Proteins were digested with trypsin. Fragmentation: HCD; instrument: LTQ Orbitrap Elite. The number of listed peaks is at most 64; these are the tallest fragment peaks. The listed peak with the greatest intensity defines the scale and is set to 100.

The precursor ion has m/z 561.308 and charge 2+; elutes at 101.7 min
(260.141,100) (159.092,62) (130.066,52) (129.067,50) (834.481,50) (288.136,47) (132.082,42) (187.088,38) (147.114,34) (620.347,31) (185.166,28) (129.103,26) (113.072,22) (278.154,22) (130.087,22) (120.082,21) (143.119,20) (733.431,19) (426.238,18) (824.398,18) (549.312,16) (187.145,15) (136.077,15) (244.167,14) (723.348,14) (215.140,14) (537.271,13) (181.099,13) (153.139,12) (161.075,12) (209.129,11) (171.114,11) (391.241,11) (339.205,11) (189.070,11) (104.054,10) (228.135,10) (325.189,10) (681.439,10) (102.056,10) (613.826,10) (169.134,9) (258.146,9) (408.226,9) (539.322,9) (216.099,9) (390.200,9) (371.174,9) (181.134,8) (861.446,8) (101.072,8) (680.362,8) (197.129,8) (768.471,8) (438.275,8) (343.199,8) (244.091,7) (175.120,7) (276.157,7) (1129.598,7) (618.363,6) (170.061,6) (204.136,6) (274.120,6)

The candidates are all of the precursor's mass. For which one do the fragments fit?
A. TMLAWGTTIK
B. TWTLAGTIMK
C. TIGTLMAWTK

TWTLAGTIMK, choice B. Tally of matched b and y ions: 1 for A, 8 for B and 2 for C.

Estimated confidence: 99%
Peak assignments:
260.141,a2
159.092,immonium W
834.481,y8
288.136,b2
147.114,y1
620.347,y6
129.103,y1-H2O
278.154,y2
130.087,y1-NH3
733.431,y7
549.312,y5
391.241,y3
104.054,immonium M
371.174,b3-H2O
343.199,int. TLAG